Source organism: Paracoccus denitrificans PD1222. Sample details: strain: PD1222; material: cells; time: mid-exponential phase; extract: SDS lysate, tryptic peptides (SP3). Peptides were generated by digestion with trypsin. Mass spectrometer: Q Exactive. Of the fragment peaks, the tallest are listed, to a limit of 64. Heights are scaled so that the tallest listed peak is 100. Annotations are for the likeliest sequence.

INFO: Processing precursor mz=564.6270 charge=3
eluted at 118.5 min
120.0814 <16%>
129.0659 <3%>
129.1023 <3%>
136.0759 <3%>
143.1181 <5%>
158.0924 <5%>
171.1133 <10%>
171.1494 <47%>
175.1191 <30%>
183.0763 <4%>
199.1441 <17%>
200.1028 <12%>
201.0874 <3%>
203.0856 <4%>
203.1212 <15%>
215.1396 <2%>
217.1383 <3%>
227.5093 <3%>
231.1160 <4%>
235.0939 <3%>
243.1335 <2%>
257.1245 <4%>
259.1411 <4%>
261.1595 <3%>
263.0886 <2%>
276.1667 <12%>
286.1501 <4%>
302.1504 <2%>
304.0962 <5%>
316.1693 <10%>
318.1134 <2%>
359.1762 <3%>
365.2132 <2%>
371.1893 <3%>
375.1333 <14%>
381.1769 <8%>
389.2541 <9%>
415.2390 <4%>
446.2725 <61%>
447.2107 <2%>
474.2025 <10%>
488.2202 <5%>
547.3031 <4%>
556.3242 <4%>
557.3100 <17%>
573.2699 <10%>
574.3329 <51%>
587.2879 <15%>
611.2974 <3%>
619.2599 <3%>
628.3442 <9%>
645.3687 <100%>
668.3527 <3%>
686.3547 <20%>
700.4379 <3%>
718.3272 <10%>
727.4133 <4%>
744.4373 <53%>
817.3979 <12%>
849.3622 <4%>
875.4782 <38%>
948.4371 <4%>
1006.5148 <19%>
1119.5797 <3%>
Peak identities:
mz,ion
175.1191,y1 +R
276.1667,y2 +T
389.2541,y3 +L
446.2725,y4 +G
574.3329,y5 +Q
645.3687,y6 +A
744.4373,y7 +V
875.4782,y8 +M
1006.5148,y9 +M
199.1441,b2 +VV
371.1893,b4 +GD
573.2699,b6 +MA
686.3547,b7 +L
817.3979,b8 +M
948.4371,b9 +M
158.0924,y1-NH3
259.1411,y2-NH3
556.3242,y5-H2O
557.3100,y5-NH3
628.3442,y6-NH3
727.4133,y7-NH3
171.1494,a2
143.1181,internal VA-CO
171.1133,internal VA
200.1028,internal AQ
203.0856,internal MA
203.1212,internal MV-CO
215.1396,internal LT
231.1160,internal MV
235.0939,internal MM-CO
257.1245,internal AQG
263.0886,internal MM
304.0962,internal GDM
316.1693,internal MAL
318.1134,internal DMA
375.1333,internal GDMA
447.2107,internal MALM
Sequences that fit:
  VVGDMALMMVAQGLTR	high
Elemental formula: C71H126N20O21S3
Calculated monoisotopic mass: 1690.8569 Da
Error: +1.4 ppm
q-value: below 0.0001
Protein's organism: Paracoccus denitrificans
Order not shown by the fragments: G3-D4, M5-A6